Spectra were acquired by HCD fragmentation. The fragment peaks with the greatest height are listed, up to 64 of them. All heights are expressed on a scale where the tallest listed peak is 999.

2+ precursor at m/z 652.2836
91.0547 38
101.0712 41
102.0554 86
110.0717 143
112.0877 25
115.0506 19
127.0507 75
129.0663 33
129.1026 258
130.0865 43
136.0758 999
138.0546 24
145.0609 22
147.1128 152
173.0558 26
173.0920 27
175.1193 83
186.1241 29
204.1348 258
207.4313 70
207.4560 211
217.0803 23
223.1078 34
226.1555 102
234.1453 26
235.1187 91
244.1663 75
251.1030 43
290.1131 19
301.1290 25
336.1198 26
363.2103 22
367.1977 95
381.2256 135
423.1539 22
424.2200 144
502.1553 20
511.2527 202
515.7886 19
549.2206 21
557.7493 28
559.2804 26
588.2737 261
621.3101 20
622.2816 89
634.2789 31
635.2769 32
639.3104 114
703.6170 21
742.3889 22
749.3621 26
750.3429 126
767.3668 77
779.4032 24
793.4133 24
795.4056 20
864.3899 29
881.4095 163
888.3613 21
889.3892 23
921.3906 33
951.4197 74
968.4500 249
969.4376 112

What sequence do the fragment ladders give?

At charge 2+, a precursor m/z of 652.2836 gives a neutral mass of 1302.553 Da.

y series, read from the C-terminus, beginning at water plus a proton (19.018):
y1 147.1128: +128.0950 = K
y2 204.1348: +57.0220 = G
y3 367.1977: +163.0629 = Y
y4 424.2200: +57.0223 = G
y5 511.2527: +87.0327 = S
y6 639.3104: +128.0577 = Q
y7 767.3668: +128.0564 = Q
y8 881.4095: +114.0427 = N
y9 968.4500: +87.0405 = S
From the final y ion to the full peptide (MH+): 335.11 = an unresolved gap

Stepping through the b ions from the N-terminus, beginning from a proton (1.007):
b2 173.0558: +172.0485 = tentatively D + G, order unknown
b3 336.1198: +163.0640 = Y
b4 423.1539: +87.0341 = S

The steps fix [172.0485]YSNQQSGYGK, where a mass stands for residues that they leave open.

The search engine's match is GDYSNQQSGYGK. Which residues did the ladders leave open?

GD weighs 172.048, for the gap of 172.0485.
Its calculated mass is 1302.548 Da, and the precursor gives 1302.553.

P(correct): 99%
Interpreted peaks: 101.07 is Q immonium; 129.10 is y1-H2O; 130.09 is y1-NH3; 136.08 is Y immonium; 145.06 is a2; 147.11 is y1; 173.06 is b2; 186.12 is y2-H2O; 204.13 is y2; 223.11 is int. YS-CO; 251.10 is int. YS; 336.12 is b3; 367.20 is y3; 423.15 is b4; 424.22 is y4; 511.25 is y5; 557.75 is y10-NH3++; 622.28 is y6-NH3; 639.31 is y6; 749.36 is y7-H2O; 750.34 is y7-NH3; 767.37 is y7; 864.39 is y8-NH3; 881.41 is y8; 951.42 is y9-NH3; 968.45 is y9